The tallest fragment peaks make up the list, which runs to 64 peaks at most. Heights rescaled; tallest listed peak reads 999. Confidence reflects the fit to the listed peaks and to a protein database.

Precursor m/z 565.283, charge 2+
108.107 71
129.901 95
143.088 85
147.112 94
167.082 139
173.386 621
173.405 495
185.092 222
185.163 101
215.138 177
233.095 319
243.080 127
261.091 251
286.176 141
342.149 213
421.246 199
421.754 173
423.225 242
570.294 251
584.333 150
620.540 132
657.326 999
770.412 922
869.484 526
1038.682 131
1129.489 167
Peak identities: 147.11: y1, 423.23: y3, 570.29: y4, 657.33: y5, 770.41: y6, 869.48: y7, 261.09: b2, 243.08: b2-H2O, 342.15: b3-H2O, 233.10: a2
Top hit: EMVLSFFEK 99%
Formula: C53H80N10O15S
Monoisotopic mass: 1128.5525 Da
Explained intensity: 56%
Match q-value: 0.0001
Protein's organism: Ferrimicrobium acidiphilum

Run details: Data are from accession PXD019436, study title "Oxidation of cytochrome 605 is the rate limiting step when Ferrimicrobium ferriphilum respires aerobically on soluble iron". Source species: Ferrimicrobium acidiphilum DSM 19497. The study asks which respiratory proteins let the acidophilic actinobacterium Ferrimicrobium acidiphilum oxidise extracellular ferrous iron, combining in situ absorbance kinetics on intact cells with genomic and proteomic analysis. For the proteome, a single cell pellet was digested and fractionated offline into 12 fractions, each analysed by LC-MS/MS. Conditions of this sample: run type: fraction series; strain: DSM 19497; material: cells; fraction: basic reverse phase fraction 11. The proteins were cleaved with trypsin. Spectra from Orbitrap Fusion, fragmentation method HCD.